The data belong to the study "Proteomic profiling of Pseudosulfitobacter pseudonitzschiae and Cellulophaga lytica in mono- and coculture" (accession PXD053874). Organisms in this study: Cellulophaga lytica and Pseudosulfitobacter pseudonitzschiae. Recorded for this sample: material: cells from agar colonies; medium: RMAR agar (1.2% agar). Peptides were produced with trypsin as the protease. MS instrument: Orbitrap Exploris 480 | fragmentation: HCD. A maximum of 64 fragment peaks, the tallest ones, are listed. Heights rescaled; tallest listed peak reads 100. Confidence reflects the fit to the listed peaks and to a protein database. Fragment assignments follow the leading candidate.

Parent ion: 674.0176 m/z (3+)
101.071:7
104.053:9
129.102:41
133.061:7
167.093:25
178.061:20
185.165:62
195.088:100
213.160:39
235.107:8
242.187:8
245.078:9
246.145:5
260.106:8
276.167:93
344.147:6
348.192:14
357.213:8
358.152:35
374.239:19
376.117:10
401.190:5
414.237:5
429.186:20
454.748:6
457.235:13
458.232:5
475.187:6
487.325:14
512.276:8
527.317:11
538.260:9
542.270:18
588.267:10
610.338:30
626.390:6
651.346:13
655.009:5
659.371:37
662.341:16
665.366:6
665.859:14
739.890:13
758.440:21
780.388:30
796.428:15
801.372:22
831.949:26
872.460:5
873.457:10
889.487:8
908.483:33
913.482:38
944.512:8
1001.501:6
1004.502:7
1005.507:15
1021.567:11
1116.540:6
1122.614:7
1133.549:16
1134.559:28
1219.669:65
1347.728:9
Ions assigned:
101.071  immonium Q
104.053  immonium M
167.093  a2
195.088  b2
235.107  internal YA
242.187  internal IK
260.106  internal MQ
276.167  y2
348.192  internal YAL
358.152  b3
401.190  b7²⁺
429.186  b4
454.748  y7²⁺
538.260  y4
542.270  b5
610.338  y10²⁺
651.346  y5
655.009  y16³⁺
665.366  y11-H2O²⁺
665.859  y11-NH3²⁺
739.890  y12²⁺
780.388  y6
796.428  y13²⁺
801.372  b7
831.949  y14²⁺
908.483  y7
913.482  y15²⁺
1021.567  y8
1122.614  y9
1219.669  y10
1347.728  y11
Match: GHYALMQPTIKEIFDTR (near certain, 99%)
Modifications: none | Share of listed intensity explained: 59% | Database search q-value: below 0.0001 | Protein: 4Fe-4S ferredoxin iron-sulfur binding domain-containing protein (Celly_1857, F0RCI3) | Protein positions: 468-484 | Species: Cellulophaga lytica | Neutral mass: 2019.031 Da | Residues the ladder does not order: F14-D15, T16-R17
Likely co-fragmented peptide: LVEDMVGDIKLN (2+, m/z 673.36): y1 133.061, b2 213.160, y2 246.145, y3 374.239, y4 487.325, b5 588.267, y6 659.371, y7 758.440, y8 889.487, y10 1133.549